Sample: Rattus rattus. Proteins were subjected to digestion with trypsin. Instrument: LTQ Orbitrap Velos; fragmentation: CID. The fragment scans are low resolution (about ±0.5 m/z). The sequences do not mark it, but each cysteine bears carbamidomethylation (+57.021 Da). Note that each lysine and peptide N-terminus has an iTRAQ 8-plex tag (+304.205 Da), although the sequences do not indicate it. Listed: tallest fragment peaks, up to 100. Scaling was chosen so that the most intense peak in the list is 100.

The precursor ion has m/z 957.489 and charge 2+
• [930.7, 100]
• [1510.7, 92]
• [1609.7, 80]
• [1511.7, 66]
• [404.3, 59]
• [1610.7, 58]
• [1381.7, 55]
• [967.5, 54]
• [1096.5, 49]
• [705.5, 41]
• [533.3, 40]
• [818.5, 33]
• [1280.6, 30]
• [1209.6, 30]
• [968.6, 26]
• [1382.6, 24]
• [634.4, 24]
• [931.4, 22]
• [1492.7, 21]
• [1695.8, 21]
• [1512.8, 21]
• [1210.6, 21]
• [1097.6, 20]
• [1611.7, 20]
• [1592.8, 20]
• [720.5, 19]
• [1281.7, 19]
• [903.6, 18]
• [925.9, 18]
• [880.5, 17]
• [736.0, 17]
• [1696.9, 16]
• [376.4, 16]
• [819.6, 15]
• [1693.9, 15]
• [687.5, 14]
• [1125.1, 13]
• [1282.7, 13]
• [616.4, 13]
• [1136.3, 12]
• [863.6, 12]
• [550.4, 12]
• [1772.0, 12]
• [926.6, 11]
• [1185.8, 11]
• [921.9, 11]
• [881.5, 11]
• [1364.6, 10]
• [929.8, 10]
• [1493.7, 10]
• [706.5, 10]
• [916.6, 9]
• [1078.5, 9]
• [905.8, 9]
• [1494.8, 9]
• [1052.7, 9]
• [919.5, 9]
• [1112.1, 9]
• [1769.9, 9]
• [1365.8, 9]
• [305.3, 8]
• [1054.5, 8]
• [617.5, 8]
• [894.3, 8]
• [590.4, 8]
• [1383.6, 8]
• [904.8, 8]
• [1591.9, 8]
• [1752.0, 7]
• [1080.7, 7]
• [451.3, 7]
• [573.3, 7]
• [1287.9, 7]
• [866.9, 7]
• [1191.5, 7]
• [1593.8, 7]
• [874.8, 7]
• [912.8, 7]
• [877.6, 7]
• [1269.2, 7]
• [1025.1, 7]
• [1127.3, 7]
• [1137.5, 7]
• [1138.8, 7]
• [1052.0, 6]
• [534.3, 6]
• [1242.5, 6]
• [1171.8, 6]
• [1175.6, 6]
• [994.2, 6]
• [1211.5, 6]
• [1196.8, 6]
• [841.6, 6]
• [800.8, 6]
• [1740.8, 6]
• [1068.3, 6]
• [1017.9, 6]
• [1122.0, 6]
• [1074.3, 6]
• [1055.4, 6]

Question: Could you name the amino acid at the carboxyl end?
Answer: R (arginine).

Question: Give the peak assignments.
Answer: 550.4 (y4) | 720.5 (y6) | 880.5 (y7) | 967.5 (y8) | 1096.5 (y9) | 1209.6 (y10) | 1280.6 (y11) | 1381.7 (y12) | 1510.7 (y13) | 404.3 (b1) | 533.3 (b2) | 634.4 (b3) | 705.5 (b4) | 818.5 (b5) | 1078.5 (y9-H2O) | 1191.5 (y10-H2O) | 1492.7 (y13-H2O) | 616.4 (b3-H2O) | 687.5 (b4-H2O) | 376.4 (a1) | 919.5 (a6) | 1364.6 (y12-NH3 or b10) | 534.3 (b2 13C) | 706.5 (b4 13C) | 819.6 (b5 13C) | 881.5 (y7 13C) | 968.6 (y8 13C) | 1097.6 (y9 13C) | 1210.6 (y10 13C) | 1281.7 (y11 13C) | 1382.6 (y12 13C) | 1511.7 (y13 13C)

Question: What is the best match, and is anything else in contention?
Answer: VETALESCGLNFNR (very strong, 99%)

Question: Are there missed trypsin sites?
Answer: None present.

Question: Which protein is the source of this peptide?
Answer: 1-phosphatidylinositol 4,5-bisphosphate phosphodiesterase (Plcb3, Q45QJ4, Rattus norvegicus), residues 191 to 204.